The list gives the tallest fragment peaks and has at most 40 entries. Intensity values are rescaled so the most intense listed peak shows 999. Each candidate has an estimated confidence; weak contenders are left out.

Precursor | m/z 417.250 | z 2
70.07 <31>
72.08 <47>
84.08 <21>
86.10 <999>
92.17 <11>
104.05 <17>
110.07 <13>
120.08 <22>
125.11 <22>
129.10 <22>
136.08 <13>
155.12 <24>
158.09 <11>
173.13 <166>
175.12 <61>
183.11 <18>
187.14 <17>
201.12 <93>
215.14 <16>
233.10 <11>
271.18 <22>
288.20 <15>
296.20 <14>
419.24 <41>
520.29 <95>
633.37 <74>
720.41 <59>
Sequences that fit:
#1 LSLTMIR 99%
Modified residues: none
Molecular formula: C36H68N10O10S
Calculated mass: 832.4841 Da
Share of listed intensity explained: 88%
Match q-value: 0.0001
Protein: DNA-binding protein (VSAL_I1284, B6EK19)
Species: Aliivibrio salmonicida
Observed mass: 832.485 Da
Peak labels: 86.10 -> immonium L/I, 173.13 -> a2, 520.29 -> y4, 201.12 -> b2, 633.37 -> y5, 175.12 -> y1, 720.41 -> y6, 419.24 -> y3, 271.18 -> y2-NH3, 183.11 -> b2-H2O, 187.14 -> int(LT-CO), 104.05 -> immonium M, 215.14 -> int(LT), 288.20 -> y2, 296.20 -> b3-H2O, 233.10 -> int(TM), 158.09 -> y1-NH3

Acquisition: The sample was prepared from Aliivibrio salmonicida LFI1238. Experimental condition: strain: LFI1238; medium: minimal medium with 1% beta-chitin as sole carbon source; time: mid-exponential phase. Proteins were proteolysed with trypsin. Fragmentation by HCD; spectra measured on Q Exactive.